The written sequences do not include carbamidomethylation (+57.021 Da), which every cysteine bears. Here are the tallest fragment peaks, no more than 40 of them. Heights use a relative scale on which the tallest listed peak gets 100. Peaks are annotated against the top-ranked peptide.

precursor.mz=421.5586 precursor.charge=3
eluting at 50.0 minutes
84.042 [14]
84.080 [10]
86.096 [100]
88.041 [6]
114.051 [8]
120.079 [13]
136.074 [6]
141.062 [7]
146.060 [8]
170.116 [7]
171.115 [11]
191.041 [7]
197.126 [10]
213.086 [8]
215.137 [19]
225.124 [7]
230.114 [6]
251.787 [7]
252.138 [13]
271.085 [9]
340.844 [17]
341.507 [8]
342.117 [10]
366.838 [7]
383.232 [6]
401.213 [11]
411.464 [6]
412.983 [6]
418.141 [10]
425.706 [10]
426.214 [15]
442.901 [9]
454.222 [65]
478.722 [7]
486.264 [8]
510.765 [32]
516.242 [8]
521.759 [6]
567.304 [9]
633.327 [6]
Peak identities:
  252.14 y4++
  425.71 y7++ +AFE
  454.22 y8++ +G
  510.77 y9++ +L
  340.84 y9+++
  567.30 y10++ +L
  225.12 b2-H2O+
  215.14 a2+
  86.10 Imm-L/I
  120.08 Imm-F
Assignment: ELLGAFEGDRR (confidence 99%)
Modifications: none; Monoisotopic mass: 1261.6415 Da; Precursor error: +9.9 ppm; Intensity explained: 54%; From protein: DNA topoisomerase 1 (topA, I3R2A8); Protein positions: 342-352; Neutral mass: 1261.654 Da

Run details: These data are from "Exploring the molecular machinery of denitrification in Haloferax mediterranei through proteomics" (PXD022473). Sample organism: Haloferax mediterranei ATCC 33500. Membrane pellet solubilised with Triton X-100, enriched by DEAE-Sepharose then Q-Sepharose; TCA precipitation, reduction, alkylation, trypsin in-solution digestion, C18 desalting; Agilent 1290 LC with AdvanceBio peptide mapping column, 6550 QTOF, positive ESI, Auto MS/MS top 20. The sample: strain: R-4 (ATCC 33500); material: membrane fraction (detergent micelles); genotype: wild type; treatment: anaerobic with 50 mM nitrate (denitrifying); time: 6 days anaerobic incubation; medium: 20% salt water with 0.5% yeast extract; extract: Triton X-100 solubilised membrane proteins; method: reversed-phase peptide LC, positive ESI QTOF, Auto MS/MS. Enzymatic digestion was performed using trypsin. The peptide ions were fragmented by CID.